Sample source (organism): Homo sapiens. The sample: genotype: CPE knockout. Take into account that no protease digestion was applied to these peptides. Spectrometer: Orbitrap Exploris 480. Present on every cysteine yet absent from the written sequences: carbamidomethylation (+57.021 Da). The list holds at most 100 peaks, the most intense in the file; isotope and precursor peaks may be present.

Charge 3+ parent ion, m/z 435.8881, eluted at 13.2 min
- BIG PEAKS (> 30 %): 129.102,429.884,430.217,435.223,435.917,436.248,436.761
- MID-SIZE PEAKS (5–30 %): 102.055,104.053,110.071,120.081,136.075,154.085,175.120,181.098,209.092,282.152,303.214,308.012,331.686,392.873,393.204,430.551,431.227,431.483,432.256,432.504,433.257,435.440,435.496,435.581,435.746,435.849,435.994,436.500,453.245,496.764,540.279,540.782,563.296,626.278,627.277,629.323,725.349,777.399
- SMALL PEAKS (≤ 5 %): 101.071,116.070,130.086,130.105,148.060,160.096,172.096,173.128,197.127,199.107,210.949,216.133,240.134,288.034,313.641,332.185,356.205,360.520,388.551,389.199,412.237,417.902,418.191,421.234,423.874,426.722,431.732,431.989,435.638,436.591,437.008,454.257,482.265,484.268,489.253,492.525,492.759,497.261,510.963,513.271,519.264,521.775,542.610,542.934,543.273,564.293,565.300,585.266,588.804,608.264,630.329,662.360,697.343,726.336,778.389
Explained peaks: 102.055: a1, 104.053: imm M, 175.120: y1, 199.107: a2, 209.092: b2-H2O, 216.133: int. SK, 282.152: y4^2, 303.214: y2, 313.641: b6-H2O^2, 331.686: y5^2, 332.185: y5^2+i, 360.520: y9^3, 389.199: y6^2, 392.873: y10^3, 393.204: y10^3+i, 418.191: int. SSKD, 429.884: precursor-H2O^3, 430.217: precursor-H2O^3+i, 430.551: precursor-H2O^3+2i, 432.256: y3, 433.257: y3+i, 453.245: y7^2, 496.764: y8^2, 497.261: y8^2+i, 540.279: y9^2, 540.782: y9^2+i, 563.296: y4, 588.804: y10^2, 626.278: b6-H2O, 627.277: b6-H2O+i, 662.360: y5, 725.349: b7-H2O, 726.336: b7-NH3, 777.399: y6
Assignment: EPSSKDVMEKR
P(correct): 0.99
Monoisotopic mass: 1304.6395 Da | Precursor error: +2.3 ppm | Backbone bonds with an ion: 10 of 10 | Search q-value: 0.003 | Species: Homo sapiens | Precursor neutral mass: 1304.642 Da | Residues whose order the peaks leave open: none